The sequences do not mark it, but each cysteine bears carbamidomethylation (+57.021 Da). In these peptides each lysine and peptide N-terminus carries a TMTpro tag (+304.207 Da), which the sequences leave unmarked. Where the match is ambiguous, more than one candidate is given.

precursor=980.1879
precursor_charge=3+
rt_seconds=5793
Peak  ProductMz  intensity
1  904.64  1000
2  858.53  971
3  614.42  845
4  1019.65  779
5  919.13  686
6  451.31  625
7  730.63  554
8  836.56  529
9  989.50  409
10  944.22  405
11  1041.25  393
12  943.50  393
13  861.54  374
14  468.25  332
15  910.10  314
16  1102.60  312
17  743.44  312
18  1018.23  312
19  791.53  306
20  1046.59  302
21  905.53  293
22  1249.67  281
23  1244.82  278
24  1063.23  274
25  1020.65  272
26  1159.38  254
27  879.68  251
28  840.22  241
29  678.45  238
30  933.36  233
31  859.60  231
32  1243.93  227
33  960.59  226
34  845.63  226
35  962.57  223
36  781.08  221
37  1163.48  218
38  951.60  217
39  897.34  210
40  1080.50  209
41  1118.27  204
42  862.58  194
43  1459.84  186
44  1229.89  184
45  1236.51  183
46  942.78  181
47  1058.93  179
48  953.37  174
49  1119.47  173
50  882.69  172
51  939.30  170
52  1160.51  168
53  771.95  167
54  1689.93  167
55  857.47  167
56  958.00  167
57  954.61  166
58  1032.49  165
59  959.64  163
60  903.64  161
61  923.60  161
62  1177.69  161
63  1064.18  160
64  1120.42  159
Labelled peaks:
451.31,y1
614.42,y2
743.44,y3
858.53,y4
989.50,y5
1102.60,y6
1249.67,y7
840.22,y11++
960.59,y14++
1018.23,y15++
1236.51,y19++
468.25,b1
678.45,b3
791.53,b4
904.64,b5
1019.65,b6
1459.84,b11
730.63,b11++
781.08,b12++
1689.93,b13
845.63,b13++
919.13,b14++
1041.25,b16++
1163.48,b18++
1244.82,b19++
951.60,y14-H2O++
771.95,b12-H2O++
836.56,b13-H2O++
910.10,b14-H2O++
859.60,y4 M+1
905.53,b5 M+1
1020.65,b6 M+1
Interpretation: YPLIIDPSGQATEFIMN[Deamidated]EYK
How sure: 0.98
Formula: C123[13C]14H210N24[15N]4O40S
Theoretical neutral mass: 2937.5331 Da
Error: +3.0 ppm
Matched intensity: 64%
Cleavages seen: 15 of 19
Observed mass: 2937.542 Da

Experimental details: The analysed material came from Homo sapiens. Proteins were proteolysed with trypsin. Acquisition: CID on Orbitrap Eclipse. Fragment m/z values are accurate only to about 0.5.